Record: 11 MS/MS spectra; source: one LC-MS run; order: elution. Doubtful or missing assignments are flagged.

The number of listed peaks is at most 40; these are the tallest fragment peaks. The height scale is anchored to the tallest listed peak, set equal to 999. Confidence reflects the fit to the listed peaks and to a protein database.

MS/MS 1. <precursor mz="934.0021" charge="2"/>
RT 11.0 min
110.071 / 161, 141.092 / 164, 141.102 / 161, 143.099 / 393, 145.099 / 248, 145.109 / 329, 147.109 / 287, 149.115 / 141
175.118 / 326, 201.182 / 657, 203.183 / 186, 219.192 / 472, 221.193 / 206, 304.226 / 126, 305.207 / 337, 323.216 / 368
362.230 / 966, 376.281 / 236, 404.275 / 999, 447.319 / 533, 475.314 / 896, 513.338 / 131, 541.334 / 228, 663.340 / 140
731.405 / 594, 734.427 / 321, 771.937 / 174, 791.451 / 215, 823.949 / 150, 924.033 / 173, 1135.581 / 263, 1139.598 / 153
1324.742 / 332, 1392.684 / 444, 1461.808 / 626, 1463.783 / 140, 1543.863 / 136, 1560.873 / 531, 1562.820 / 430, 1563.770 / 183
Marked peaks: y(4)+ = 734.427, y(5)+ +G = 791.451, y(9)+ = 1135.581, y(12)+ +P(+15.99)GS = 1392.684, b(1)+ +(+304.21)-G = 362.230, b(2)+ +L = 475.314, a(2)+ = 447.319
Plausible peptides: {"(+304.21)-GLP(+15.99)GSP(+15.99)GSSGP(+15.99)P(+15.99)GK(+304.21)": 0.40}

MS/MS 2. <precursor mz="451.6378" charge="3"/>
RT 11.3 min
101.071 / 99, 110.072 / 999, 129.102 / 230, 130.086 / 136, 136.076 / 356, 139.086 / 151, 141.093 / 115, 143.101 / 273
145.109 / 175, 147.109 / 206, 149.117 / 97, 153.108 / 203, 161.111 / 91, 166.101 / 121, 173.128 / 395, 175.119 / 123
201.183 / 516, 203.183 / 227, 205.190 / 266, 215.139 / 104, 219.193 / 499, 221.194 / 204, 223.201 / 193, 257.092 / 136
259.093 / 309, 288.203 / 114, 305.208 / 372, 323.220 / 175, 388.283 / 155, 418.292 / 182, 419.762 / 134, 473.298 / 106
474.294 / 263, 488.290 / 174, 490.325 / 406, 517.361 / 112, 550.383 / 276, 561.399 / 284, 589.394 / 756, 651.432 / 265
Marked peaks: y(2)+ +VK(+304.21) = 550.383, y(3)+ +T = 651.432, b(2)+ +K(+304.21)G = 490.325, b(3)+ +V = 589.394, b(2)-NH3+ = 473.298, a(3)+ = 561.399
Plausible peptides: {"K(+304.21)GVITVK(+304.21)": 0.35}

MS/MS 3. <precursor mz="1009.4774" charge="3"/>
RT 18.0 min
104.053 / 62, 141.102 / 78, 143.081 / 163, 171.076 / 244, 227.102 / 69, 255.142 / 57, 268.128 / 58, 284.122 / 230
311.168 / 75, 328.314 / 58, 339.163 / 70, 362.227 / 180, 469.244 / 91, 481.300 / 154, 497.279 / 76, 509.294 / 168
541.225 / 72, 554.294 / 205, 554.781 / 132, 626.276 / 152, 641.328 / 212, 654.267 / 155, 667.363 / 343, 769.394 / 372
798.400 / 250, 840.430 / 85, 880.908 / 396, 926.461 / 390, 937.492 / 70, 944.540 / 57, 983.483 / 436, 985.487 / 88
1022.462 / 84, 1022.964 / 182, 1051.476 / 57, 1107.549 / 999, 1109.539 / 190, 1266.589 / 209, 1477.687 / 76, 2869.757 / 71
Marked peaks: y(5)+ = 497.279, y(6)+ +G = 554.294, y(7)+ +S = 641.328, y(9)+ +GA = 769.394, y(10)+ +A = 840.430, y(11)+ +P = 937.492, y(11)++ = 469.244, y(13)+ +P(+15.99)G = 1107.549, y(17)+ = 1477.687, y(20)++ +P(+15.99)P(+15.99)G = 880.908, y(23)++ +P(+15.99)P(+15.99)G = 1022.462, b(1)+ +(+304.21)-G = 362.227, b(2)+ +F = 509.294, b(4)+ +TG = 667.363, b(5)+ +M = 798.400, b(6)+ +Q = 926.461, b(7)+ +G = 983.483, b(10)+ +P(+15.99)P(+15.99)G = 1266.589, y(2)-NH3+ = 255.142, a(2)+ = 481.300, int. GP(+15.99)-CO = 143.081, int. GP(+15.99) = 171.076, int. P(+15.99)P(+15.99) = 227.102, int. P(+15.99)GP = 268.128, int. GP(+15.99)P(+15.99) = 284.122, int. P(+15.99)GPA = 339.163, immonium M = 104.053, y(23)++ isotope = 1022.964
Plausible peptides: {"(+304.21)-GFTGMQGP(+15.99)P(+15.99)GP(+15.99)P(+15.99)GPSGEP(+15.99)GPAGASGPAGPR": 0.65, "(+304.21)-GFTGMQGP(+15.99)P(+15.99)GPP(+15.99)GP(+15.99)SGEP(+15.99)GPAGASGPAGPR": 0.05}
Same sequence; the site is what is uncertain.

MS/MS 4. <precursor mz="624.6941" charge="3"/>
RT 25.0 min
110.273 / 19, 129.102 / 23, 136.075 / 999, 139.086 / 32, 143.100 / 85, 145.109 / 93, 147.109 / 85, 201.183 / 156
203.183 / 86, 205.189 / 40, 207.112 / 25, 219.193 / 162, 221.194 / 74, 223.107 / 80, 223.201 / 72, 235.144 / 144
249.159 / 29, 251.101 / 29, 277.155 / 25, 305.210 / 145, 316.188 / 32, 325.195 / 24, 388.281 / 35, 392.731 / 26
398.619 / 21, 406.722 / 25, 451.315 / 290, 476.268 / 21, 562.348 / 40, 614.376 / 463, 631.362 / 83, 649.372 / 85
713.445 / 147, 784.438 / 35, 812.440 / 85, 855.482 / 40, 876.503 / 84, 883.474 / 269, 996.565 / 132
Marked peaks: y(1)+ +K(+304.21) = 451.315, y(2)+ +Y = 614.376, y(3)+ +V = 713.445, y(4)+ +Y = 876.503, b(2)+ +K(+304.21)E = 562.348, b(3)+ +S = 649.372, b(3)++ = 325.195, b(4)+ +Y = 812.440, b(4)++ = 406.722, b(5)+ +A = 883.474, b(6)+ +I = 996.565, b(3)-H2O+ = 631.362, b(3)-H2O++ = 316.188, a(5)+ = 855.482, int. SY-CO = 223.107, int. IY-CO = 249.159, int. SY = 251.101, int. IY = 277.155, immonium Y = 136.075, tag ion = 305.210
Plausible peptides: {"K(+304.21)ESYAIYVYK(+304.21)": 0.85, "(+304.21)-KESYAIYVYK(+304.21)": 0.10}
Same sequence; the site is what is uncertain.

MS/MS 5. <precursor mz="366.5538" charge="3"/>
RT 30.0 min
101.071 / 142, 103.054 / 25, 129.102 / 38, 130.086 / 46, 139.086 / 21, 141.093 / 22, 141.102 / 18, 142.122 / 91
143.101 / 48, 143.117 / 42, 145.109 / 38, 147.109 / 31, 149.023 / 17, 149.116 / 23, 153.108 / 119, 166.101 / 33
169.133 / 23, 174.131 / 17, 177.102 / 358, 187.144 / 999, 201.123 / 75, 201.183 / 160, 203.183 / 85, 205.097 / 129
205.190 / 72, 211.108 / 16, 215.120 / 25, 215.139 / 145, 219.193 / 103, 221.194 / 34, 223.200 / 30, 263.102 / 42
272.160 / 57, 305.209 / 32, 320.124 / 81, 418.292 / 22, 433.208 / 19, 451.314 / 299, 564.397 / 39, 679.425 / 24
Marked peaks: y(1)+ +K(+304.21) = 451.314, y(2)+ +L = 564.397, y(3)+ +D = 679.425, b(2)+ +TI = 215.139, b(3)+ +G = 272.160, a(2)+ = 187.144, int. GF-CO = 177.102, int. GF = 205.097, int. FD = 263.102, int. GFD = 320.124, int. IGFD = 433.208, tag ion = 305.209
Plausible peptides: {"TIGFDLK(+304.21)": 0.98}

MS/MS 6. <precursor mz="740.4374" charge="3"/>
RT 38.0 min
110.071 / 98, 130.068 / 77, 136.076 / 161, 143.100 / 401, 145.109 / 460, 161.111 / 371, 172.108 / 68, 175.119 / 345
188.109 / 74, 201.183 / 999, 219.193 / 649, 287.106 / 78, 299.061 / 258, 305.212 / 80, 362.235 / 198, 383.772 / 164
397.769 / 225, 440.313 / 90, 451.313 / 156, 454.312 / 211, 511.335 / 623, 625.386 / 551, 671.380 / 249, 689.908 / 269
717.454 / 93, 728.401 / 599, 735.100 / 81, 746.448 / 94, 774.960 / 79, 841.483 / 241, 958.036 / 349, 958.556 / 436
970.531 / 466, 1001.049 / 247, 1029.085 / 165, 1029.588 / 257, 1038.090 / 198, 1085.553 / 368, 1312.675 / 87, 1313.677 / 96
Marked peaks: y(1)+ +R = 175.119, y(6)+ = 671.380, y(7)+ +G = 728.401, y(8)+ +I = 841.483, y(9)+ +E = 970.531, y(10)+ +D = 1085.553, y(12)+ +NI = 1312.675, b(1)+ +(+304.21)-G = 362.235, b(2)++ +K(+304.21) = 397.769, b(3)++ +L = 454.312, b(4)++ +N = 511.335, b(6)++ +ID = 625.386, b(7)++ +E = 689.908, b(8)++ +I = 746.448, b(9)++ +G = 774.960, tag ion = 305.212, y(12)+ isotope = 1313.677
Plausible peptides: {"(+304.21)-GK(+304.21)LNIDEIGPQALSR": 0.99}

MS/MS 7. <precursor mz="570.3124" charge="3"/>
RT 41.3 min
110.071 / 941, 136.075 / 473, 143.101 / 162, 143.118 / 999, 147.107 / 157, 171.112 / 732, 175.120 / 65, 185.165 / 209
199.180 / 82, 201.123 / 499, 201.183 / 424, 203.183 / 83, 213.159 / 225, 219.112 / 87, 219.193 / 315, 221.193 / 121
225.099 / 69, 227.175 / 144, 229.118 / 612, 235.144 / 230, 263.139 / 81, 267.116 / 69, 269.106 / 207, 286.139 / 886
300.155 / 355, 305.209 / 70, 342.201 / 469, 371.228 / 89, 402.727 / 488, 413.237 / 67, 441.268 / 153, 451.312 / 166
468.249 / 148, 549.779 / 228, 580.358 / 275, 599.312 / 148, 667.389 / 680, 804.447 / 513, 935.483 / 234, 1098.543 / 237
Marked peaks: y(2)+ +K(+304.21)E = 580.358, y(3)+ +S = 667.389, y(4)+ +H = 804.447, y(4)++ = 402.727, y(5)+ +M = 935.483, y(5)++ = 468.249, y(6)+ +Y = 1098.543, y(6)++ = 549.779, y(7)++ +V = 599.312, b(2)+ +VA = 171.112, b(3)+ +D = 286.139, a(2)+ = 143.118, int. LV-CO = 185.165, int. LL-CO = 199.180, int. DL-CO = 201.123, int. LV = 213.159, int. HS = 225.099, int. LL = 227.175, int. DL = 229.118, int. VY-CO = 235.144, int. VY = 263.139, int. MH = 269.106, int. ADL = 300.155, int. DLL = 342.201, int. ADLL = 413.237, int. DLLV = 441.268, immonium H = 110.071, immonium Y = 136.075, tag ion = 305.209
Plausible peptides: {"VADLLVYMHSK(+304.21)E": 0.99}

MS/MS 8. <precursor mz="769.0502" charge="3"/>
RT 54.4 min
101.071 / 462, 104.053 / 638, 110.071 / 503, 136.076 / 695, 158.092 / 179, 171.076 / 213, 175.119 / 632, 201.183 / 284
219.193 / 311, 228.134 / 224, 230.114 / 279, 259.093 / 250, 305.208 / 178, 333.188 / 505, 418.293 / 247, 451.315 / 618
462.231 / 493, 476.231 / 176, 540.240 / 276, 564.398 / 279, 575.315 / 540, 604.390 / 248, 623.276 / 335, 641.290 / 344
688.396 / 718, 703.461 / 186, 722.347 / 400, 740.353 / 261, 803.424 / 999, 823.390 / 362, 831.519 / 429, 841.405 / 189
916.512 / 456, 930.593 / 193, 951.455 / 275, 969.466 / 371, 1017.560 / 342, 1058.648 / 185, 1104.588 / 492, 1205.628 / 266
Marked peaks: y(1)+ +R = 175.119, y(3)+ +SA = 333.188, y(4)+ +E = 462.231, y(5)+ +L = 575.315, y(6)+ +L = 688.396, y(7)+ +D = 803.424, y(8)+ +L = 916.512, y(9)+ +T = 1017.560, y(10)+ +S = 1104.588, y(11)+ +T = 1205.628, b(5)+ = 540.240, b(6)+ +T = 641.290, b(7)+ +V = 740.353, b(8)+ +T = 841.405, b(9)+ +Q = 969.466, y(1)-NH3+ = 158.092, b(6)-H2O+ = 623.276, b(7)-H2O+ = 722.347, b(8)-H2O+ = 823.390, b(9)-H2O+ = 951.455, b(9)-H2O++ = 476.231, int. TQ = 230.114, immonium Q = 101.071, immonium M = 104.053, immonium H = 110.071
Plausible peptides: {"ETTHATVTQMTSTLDLLESAR": 0.99}

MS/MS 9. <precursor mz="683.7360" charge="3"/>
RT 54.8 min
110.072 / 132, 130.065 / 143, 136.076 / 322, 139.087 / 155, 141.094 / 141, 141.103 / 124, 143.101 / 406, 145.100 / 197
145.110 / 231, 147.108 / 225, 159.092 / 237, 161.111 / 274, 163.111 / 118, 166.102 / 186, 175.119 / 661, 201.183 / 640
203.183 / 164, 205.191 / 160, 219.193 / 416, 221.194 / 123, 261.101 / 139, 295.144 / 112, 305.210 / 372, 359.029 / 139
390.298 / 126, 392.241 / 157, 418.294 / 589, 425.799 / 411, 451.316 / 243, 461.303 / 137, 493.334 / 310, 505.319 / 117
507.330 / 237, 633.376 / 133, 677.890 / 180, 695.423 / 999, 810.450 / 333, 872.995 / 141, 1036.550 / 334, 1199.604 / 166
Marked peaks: y(1)+ +R = 175.119, y(5)+ = 695.423, y(6)+ +N(+0.98) = 810.450, y(8)+ +PE = 1036.550, y(9)+ +Y = 1199.604, b(1)+ +(+304.21)-I = 418.294, b(2)++ +K(+304.21) = 425.799, b(3)++ +Y = 507.330, b(6)++ +PEN(+0.98) = 677.890, b(9)-NH3++ = 872.995, a(1)+ = 390.298, int. FF = 295.144, immonium Y = 136.076, tag ion = 305.210
Plausible peptides: {"(+304.21)-IK(+304.21)YPEN(+0.98)FFLLR": 0.99}

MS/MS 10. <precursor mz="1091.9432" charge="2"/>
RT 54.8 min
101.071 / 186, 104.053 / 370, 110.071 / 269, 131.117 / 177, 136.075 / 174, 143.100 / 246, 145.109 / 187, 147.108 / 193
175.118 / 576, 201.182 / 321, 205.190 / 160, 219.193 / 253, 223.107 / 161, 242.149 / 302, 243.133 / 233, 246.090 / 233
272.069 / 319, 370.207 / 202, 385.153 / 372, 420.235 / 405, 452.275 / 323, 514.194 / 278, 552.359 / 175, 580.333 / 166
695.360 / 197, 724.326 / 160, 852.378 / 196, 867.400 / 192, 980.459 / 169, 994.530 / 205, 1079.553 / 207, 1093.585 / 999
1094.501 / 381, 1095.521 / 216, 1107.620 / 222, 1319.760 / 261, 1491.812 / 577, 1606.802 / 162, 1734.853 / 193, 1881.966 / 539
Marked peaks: y(2)+ +GF = 223.107, b(1)+ +(+304.21)-D = 420.235, b(7)+ = 980.459, b(9)+ +GG = 1094.501, immonium M = 104.053
Plausible peptides: {"(+304.21)-DMPAGGM(+15.99)GGMGGMGGMGGMGF": 0.25, "(+304.21)-DM(+15.99)PAGGMGGMGGMGGMGGMGF": 0.20, "(+304.21)-DMP(+15.99)AGGMGGMGGMGGMGGMGF": 0.10}
Same sequence; the site is what is uncertain.

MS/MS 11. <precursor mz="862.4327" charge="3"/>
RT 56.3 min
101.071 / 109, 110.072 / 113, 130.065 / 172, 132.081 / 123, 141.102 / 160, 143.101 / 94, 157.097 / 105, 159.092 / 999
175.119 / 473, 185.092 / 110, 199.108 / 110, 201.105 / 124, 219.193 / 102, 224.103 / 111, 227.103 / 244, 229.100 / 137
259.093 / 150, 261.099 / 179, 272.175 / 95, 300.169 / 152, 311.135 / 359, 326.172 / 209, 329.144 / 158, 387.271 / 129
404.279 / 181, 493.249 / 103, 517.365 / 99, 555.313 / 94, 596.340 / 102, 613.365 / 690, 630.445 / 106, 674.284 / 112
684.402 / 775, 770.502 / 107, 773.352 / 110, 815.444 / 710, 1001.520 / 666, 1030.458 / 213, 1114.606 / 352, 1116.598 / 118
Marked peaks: y(1)+ +R = 175.119, y(3)+ +VI = 387.271, y(5)+ +PE = 613.365, y(6)+ +A = 684.402, y(7)+ +M = 815.444, y(8)+ +W = 1001.520, y(9)+ +L = 1114.606, b(6)+ = 674.284, b(7)+ +V = 773.352, b(9)+ +EQ = 1030.458, y(5)-NH3+ = 596.340, int. PS-CO = 157.097, int. PS = 185.092, int. PE-CO = 199.108, int. PE = 227.103, int. LW-CO = 272.175, int. LW = 300.169, int. PEV = 326.172, int. PSGS = 329.144, int. PSGSIL = 555.313, immonium Q = 101.071, immonium W = 159.092
Plausible peptides: {"WSGSQQVEQPSGSILWMAPEVIR": 0.90}

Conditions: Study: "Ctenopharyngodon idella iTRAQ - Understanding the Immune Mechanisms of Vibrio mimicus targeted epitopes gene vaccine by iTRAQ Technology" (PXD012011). The sample originates from Ctenopharyngodon idella. Proteolytic enzyme: trypsin. Run on Q Exactive.